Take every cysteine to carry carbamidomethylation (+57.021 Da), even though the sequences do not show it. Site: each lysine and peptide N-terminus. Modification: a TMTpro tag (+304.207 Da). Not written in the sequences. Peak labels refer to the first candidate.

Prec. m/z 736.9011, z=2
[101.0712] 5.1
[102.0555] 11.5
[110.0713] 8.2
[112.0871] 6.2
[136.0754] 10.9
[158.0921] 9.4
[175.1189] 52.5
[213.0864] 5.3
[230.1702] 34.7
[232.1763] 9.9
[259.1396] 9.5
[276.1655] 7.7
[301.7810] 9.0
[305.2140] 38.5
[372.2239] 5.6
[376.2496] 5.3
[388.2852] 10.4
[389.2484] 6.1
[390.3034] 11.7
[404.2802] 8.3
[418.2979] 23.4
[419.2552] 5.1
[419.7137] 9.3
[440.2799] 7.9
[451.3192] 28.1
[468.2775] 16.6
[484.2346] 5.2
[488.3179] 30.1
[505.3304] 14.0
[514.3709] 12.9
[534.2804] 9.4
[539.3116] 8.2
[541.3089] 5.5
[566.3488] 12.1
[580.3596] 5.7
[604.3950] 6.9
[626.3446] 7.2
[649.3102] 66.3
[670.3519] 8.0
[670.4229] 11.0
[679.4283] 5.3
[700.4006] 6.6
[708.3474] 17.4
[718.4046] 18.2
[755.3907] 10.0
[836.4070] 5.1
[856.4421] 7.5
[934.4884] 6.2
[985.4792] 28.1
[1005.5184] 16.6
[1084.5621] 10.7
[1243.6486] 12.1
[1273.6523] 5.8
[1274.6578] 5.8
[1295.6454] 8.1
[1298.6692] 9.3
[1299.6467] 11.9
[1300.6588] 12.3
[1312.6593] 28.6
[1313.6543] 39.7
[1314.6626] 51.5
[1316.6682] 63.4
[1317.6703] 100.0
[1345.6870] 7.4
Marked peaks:
- y1, 175.12
- cleaved tag, 305.21
- y4, 488.32
- b6, 985.48
- y6, 718.40
- b1, 468.28
- y9, 1005.52
- imm E, 102.06
- imm Y, 136.08
- b7, 1084.56
- b4, 755.39
- y2-NH3, 259.14
- y1-NH3, 158.09
- b9, 1298.67
- b2, 539.31
- a1, 440.28
- y2, 276.17
- b5, 856.44
- b3, 626.34
- y6-H2O, 700.40
- imm R-NH3, 112.09
- y8, 934.49
- y3, 389.25
- y3-NH3, 372.22
Candidate sequences:
* YASETEVITR (confidence 0.99)
Elemental formula: C58[13C]7H106N14[15N]2O22; Error: +2.3 ppm; Share of listed intensity explained: 33%; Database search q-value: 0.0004; Observed mass: 1471.788 Da

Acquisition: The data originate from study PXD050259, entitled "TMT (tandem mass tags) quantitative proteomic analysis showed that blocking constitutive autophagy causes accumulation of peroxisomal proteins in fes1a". In terms of species, the sample is from Arabidopsis thaliana. Sample details: material: seedlings; medium: MS solid medium. The sample was digested using trypsin. Mass spectrometer Q Exactive HF, fragmentation HCD.